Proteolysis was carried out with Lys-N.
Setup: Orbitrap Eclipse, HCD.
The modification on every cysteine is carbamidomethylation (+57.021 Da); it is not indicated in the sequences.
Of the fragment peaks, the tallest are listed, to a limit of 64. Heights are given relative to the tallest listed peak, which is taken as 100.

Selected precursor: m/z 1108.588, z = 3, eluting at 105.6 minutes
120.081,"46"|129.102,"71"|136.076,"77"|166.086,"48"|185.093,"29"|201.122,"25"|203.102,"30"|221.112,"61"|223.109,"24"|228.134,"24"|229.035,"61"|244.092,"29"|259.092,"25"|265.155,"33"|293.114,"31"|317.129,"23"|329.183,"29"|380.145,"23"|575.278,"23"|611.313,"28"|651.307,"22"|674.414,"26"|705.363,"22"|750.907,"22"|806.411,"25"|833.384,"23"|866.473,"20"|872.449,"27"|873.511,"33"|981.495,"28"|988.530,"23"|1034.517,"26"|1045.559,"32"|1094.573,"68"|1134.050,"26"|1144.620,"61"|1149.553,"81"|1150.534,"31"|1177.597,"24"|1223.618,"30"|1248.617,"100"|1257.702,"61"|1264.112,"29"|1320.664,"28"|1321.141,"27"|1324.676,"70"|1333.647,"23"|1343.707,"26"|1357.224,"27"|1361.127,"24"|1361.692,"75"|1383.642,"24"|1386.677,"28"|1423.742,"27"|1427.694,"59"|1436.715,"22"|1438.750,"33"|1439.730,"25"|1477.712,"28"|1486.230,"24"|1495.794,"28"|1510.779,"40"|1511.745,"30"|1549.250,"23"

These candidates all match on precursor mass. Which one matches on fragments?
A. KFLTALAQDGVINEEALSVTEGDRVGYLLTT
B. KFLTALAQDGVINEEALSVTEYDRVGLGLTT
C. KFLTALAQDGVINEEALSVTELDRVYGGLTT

C
Match counts for b and y ions: 14 for A, 14 for B and 19 for C.

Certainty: near certain
Fragment annotation:
m/z 120.081: Imm-F
m/z 136.076: Imm-Y
m/z 203.102: y2-H2O
m/z 221.112: y2
m/z 228.134: GGL internal
m/z 329.183: GGLT internal
m/z 611.313: y6
m/z 674.414: b6
m/z 750.907: b14++
m/z 806.411: b15-H2O++
m/z 866.473: y8
m/z 873.511: b8
m/z 981.495: y9
m/z 988.530: b9
m/z 1045.559: b10
m/z 1094.573: y10
m/z 1144.620: b11
m/z 1223.618: y11
m/z 1257.702: b12
m/z 1324.676: y12
m/z 1357.224: b25++
m/z 1423.742: y13
m/z 1438.750: b26++
m/z 1495.794: b28++
m/z 1510.779: y14